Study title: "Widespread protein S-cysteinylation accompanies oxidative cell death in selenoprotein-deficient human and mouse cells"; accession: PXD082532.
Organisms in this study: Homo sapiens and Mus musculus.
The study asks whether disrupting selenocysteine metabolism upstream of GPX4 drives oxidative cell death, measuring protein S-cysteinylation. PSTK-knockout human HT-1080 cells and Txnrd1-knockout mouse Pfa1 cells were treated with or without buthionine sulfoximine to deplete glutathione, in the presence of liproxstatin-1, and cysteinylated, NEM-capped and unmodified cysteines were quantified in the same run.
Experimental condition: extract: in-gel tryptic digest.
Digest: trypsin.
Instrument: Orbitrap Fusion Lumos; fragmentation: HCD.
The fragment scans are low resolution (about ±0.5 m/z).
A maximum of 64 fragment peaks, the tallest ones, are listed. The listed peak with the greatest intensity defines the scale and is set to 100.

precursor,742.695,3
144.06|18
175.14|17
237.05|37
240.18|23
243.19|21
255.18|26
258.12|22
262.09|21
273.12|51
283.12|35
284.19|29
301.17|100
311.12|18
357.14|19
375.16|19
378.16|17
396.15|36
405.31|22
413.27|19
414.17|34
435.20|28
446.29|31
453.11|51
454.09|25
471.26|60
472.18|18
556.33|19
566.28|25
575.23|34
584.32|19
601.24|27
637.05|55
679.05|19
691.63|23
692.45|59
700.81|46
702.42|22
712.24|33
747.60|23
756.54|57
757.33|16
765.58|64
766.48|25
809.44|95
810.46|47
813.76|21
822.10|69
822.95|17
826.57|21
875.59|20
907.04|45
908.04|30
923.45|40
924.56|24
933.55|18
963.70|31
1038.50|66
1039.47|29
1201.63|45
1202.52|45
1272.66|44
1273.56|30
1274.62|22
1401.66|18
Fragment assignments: 175.14 [y1 +R], 262.09 [y2 +S], 375.16 [y3 +L], 446.29 [y4 +A], 575.23 [y5 +E], 712.24 [y6 +H], 809.44 [y7 +P], 405.31 [y7++], 923.45 [y8 +N], 1038.50 [y9 +D], 1201.63 [y10 +Y], 601.24 [y10++], 1272.66 [y11 +A], 637.05 [y11++], 700.81 [y12++ +Q], 765.58 [y13++ +E], 822.10 [y14++ +I], 907.04 [y16++ +GL], 963.70 [y17++ +L], 301.17 [b2 +(ac)-EE], 414.17 [b3 +L], 471.26 [b4 +G], 584.32 [b5 +L], 283.12 [b2-H2O], 396.15 [b3-H2O], 566.28 [b5-H2O], 144.06 [a1], 273.12 [a2], 556.33 [a5], 357.14 [y3-H2O or y6++], 826.57 [b14++ or b7], 472.18 [b4 isotope], 810.46 [y7 isotope], 924.56 [y8 isotope], 1039.47 [y9 isotope], 1273.56 [y11 isotope]
Ranked matches:
- (ac)-EELGLIEQAYDNPHEALSR [0.40]